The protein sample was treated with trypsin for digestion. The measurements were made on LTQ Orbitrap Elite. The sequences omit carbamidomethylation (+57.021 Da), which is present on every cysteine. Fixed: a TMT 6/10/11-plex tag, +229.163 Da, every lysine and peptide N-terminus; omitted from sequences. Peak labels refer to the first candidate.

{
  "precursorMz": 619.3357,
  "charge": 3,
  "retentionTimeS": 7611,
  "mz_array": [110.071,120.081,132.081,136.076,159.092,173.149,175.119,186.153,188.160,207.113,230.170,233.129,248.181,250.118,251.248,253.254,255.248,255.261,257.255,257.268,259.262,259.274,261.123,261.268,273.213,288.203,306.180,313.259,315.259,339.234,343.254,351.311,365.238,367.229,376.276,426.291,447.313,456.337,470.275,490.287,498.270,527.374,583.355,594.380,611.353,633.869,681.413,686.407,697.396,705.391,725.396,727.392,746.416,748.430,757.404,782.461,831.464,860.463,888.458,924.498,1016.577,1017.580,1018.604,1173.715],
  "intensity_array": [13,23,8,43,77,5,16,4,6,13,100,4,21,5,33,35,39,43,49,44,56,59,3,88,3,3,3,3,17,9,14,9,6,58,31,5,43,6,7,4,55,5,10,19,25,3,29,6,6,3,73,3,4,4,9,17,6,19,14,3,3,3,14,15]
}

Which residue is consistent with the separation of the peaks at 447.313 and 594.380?
A difference of 147.067 is observed; it matches phenylalanine (F), residue mass 147.068.

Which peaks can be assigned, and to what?
y1 +K 376.276; y2 +A 447.313; y3 +F 594.380; y4 +S 681.413; y5 +T 782.461; b1 +H 367.229; b2 +M 498.270; b3 +I 611.353; b3^2 306.180; b4 +N 725.396; b5 +Y 888.458; a1 339.234; a2 470.275; a3 583.355; a4 697.396; a5 860.463; immonium H 110.071; immonium F 120.081; immonium Y 136.076; immonium W 159.092; intact tag 230.170

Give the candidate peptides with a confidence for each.
* HMINYWTSFAK (99%)

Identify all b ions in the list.
b1, b2, b3, b4 and b5.

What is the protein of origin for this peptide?
Carboxylic ester hydrolase (MGAL_10B024828, A0A8B6C6Q1), residues 505 to 515 (other genes whose proteins hold it: 1).